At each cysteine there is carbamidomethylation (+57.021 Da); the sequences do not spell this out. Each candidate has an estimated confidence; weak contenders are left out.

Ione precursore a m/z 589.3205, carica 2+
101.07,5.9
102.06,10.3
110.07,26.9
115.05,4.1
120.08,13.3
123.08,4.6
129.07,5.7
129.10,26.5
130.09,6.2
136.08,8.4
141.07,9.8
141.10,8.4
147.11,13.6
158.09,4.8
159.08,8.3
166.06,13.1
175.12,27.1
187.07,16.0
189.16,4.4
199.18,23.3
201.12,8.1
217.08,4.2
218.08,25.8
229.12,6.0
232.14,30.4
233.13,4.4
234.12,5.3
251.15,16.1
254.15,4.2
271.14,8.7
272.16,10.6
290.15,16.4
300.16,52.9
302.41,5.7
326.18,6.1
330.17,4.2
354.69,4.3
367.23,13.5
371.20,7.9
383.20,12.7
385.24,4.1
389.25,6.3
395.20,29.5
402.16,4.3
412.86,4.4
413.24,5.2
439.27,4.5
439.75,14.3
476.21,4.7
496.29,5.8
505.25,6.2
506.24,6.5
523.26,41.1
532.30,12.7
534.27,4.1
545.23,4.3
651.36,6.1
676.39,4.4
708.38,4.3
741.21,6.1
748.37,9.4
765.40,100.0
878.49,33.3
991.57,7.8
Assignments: 175.12 is y1, 232.14 is y2, 395.20 is y3, 523.26 is y4, 765.40 is y5, 383.20 is y5 2+, 878.49 is y6, 439.75 is y6 2+, 991.57 is y7, 496.29 is y7 2+, 187.07 is b2, 300.16 is b3, 413.24 is b4, 158.09 is y1-NH3, 505.25 is y4-H2O, 506.24 is y4-NH3, 748.37 is y5-NH3, 159.08 is a2, 272.16 is a3, 385.24 is a4, 201.12 is internal DL-CO, 229.12 is internal DL, 371.20 is internal K[GG]Q, 534.27 is internal K[GG]QY, 101.07 is imm. Q, 136.08 is imm. Y
Likeliest peptide: ADLIK[GG]QYGR - 99%
Formula: C51H84N16O16; Calculated mass: 1176.6251 Da; Mass error: +1.1 ppm; Explained intensity: 57%; Bond coverage: 7 of 8; Organism: Homo sapiens; Precursor neutral mass: 1176.626 Da; Order taken from the database: A1-D2

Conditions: In terms of species, the sample is from Homo sapiens. Sample details: strain: U2OS; material: cells; treatment: MG132 (proteasome inhibitor); dose: 10 µM; time: 4 h; medium: DMEM with 10% fetal bovine serum; extract: diGly (K-ε-GG) antibody enrichment; fraction: pool P1. The sample was digested using trypsin. The mass spectrometer used was Q Exactive, with HCD as the fragmentation method.